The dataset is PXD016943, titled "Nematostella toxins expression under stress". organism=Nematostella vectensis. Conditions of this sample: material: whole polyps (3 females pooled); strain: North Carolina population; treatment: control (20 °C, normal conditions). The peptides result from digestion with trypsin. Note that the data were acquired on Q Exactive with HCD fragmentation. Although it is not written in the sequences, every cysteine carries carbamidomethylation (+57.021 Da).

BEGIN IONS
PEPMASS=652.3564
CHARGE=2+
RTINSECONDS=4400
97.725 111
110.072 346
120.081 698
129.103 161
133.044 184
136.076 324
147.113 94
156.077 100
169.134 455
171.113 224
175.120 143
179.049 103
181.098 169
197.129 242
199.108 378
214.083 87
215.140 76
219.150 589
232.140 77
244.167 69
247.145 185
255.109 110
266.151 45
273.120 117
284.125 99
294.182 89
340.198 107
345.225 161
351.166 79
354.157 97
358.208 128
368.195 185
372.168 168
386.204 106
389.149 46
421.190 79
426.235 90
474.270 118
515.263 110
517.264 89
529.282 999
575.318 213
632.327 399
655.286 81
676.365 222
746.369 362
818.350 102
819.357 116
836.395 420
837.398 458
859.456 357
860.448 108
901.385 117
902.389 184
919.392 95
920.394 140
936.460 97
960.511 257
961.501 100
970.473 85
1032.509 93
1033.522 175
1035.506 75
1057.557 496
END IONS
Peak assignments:
147.113,y1
632.327,y6
746.369,y7
859.456,y8
960.511,y9
1057.557,y10
529.282,y10++
247.145,b2
129.103,y1-H2O
517.264,y5-H2O
219.150,a2
426.235,internal-PTIN
120.081,F immonium
Peptide call: VFPTINPTTGEK (prob. 0.99)
Theoretical neutral mass: 1302.6820 Da | Mass error: +12.5 ppm | Backbone bonds with an ion: 6 of 11 | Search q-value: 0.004